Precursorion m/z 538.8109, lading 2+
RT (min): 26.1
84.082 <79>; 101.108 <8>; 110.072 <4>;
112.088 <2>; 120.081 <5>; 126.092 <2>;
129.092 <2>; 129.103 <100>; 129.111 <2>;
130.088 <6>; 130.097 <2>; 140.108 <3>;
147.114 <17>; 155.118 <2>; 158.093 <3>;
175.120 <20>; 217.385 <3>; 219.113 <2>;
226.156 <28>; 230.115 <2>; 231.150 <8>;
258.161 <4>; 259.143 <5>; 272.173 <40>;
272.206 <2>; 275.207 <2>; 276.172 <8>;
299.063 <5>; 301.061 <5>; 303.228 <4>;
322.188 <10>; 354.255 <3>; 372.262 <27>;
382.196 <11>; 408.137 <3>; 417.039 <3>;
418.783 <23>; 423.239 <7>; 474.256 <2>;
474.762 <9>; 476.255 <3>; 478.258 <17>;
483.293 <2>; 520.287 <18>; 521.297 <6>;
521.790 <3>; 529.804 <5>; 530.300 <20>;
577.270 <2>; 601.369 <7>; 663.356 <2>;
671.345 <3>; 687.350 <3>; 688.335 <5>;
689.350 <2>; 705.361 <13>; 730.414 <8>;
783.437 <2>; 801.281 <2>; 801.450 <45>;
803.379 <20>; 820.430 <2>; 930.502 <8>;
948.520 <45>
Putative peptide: KFAETQPKK
Match confidence: almost certain, 99%
Formula: C49H81N13O14; Monoisotopic mass: 1075.6026 Da; Explained intensity: 62%; Backbone bonds with an ion: 7 of 8; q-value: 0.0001; Protein: Elongation factor 1-gamma (EEF1G, P26641); Protein positions: 220-228; Taxon: Homo sapiens; Measured neutral mass: 1075.607 Da
Interpreted peaks: 84.082 -> imm K-NH3, 101.108 -> a1, 120.081 -> imm F, 129.103 -> y1-H2O, 130.088 -> y1-NH3, 147.114 -> y1, 230.115 -> b4-NH3²⁺, 258.161 -> b2-H2O, 259.143 -> b2-NH3, 275.207 -> y2, 276.172 -> b2, 354.255 -> y3-H2O, 372.262 -> y3, 474.762 -> y8²⁺, 476.255 -> b4, 483.293 -> y4-NH3, 529.804 -> prec-H2O²⁺, 530.300 -> prec-NH3²⁺, 601.369 -> y5, 687.350 -> b6-H2O, 688.335 -> b6-NH3, 705.361 -> b6, 730.414 -> y6, 783.437 -> y7-H2O, 801.450 -> y7, 930.502 -> b8, 948.520 -> y8

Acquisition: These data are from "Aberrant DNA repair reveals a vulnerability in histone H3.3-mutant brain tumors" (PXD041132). Species of origin: Homo sapiens. Recorded for this sample: strain: U2OS; material: cells (histone gel bands from total extract). enzyme=trypsin. Instrument: Q Exactive HF, HCD.